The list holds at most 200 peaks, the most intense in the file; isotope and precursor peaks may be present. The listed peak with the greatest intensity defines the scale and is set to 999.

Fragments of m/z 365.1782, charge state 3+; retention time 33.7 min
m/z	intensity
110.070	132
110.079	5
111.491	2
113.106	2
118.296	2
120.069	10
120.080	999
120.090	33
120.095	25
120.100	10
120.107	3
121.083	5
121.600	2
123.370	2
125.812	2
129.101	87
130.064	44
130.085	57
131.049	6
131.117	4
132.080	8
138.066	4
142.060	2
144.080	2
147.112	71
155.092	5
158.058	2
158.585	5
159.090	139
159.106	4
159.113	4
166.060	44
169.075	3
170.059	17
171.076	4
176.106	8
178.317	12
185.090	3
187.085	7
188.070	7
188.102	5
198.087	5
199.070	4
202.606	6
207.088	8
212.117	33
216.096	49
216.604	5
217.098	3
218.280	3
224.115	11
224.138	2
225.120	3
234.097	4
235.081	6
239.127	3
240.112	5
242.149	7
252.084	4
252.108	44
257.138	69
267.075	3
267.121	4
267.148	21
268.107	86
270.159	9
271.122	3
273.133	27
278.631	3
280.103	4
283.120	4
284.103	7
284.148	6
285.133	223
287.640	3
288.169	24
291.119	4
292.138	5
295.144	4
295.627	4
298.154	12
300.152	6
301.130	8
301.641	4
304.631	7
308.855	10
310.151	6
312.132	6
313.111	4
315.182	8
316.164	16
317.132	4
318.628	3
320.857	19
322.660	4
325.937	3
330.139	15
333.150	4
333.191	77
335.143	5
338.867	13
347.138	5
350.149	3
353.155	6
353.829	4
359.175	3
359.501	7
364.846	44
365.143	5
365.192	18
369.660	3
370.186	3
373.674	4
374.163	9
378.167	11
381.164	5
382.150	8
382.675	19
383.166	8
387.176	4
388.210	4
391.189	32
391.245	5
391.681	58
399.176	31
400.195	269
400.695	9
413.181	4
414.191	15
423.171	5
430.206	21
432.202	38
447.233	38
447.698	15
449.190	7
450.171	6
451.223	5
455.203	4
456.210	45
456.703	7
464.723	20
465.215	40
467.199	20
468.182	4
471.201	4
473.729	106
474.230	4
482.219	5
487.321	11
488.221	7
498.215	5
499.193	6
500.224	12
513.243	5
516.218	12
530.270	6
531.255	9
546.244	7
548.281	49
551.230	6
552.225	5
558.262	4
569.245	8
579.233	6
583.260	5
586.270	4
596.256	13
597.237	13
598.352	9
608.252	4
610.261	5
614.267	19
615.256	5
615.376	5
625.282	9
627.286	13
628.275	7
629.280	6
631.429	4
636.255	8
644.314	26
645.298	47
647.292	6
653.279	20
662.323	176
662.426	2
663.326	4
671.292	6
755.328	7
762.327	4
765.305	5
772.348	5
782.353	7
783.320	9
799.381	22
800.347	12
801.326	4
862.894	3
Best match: FFHNTNWK, probability 0.99
Mods: none | Molecular formula: C53H68N14O12 | Calculated monoisotopic mass: 1092.5141 Da | Backbone bonds with an ion: 7 of 7 | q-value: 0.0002 | Observed mass: 1092.513 Da
Assigned peaks: imm F 120.080, y6(2+) 400.195, int FH 285.133, y5 662.323, imm W 159.090, imm H 110.070, y7(2+) 473.729, y1-H2O 129.101, y2 333.191, y1 147.112, int FH-CO 257.138, y6-NH3(2+) 391.681, y1-NH3 130.085, int NT 216.096, y4 548.281, y5-NH3 645.298, int HN 252.108, y7-NH3(2+) 465.215, y3 447.233, b3 432.202, y6-H2O(2+) 391.189, int FHN 399.176, int NW-CO 273.133, y5-H2O 644.314, y6 799.381, a2 267.148, y3-NH3 430.206, int HNTN 467.199, y7-H2O(2+) 464.723, y2-NH3 316.164, b3-H2O 414.191, int NTN 330.139, int FHNT 500.224, int NTNW 516.218, int HN-CO 224.115, y4-NH3 531.255, y6(2+) isotope 400.695, int NW 301.130, y2-H2O 315.182, b4 546.244, y6-NH3 782.353, p-NH3(3+) 359.501, y4-H2O 530.270, b5 647.292, int HNT 353.155, y2-NH3(2+) 158.585, b3(2+) 216.604, int NT-CO 188.102, int NT-H2O 198.087, int HNT-H2O 335.143, y7(2+) isotope 474.230, b2 295.144, y5-H2O(2+) 322.660, y5 isotope 663.326, p-H2O(3+) 359.175, int HN-CO isotope 225.120, int NT isotope 217.098

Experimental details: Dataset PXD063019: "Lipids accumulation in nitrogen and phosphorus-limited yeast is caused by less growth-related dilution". Organisms in this study: Yarrowia lipolytica and Rhodotorula toruloides. The protease used was trypsin. Spectra were acquired by HCD fragmentation.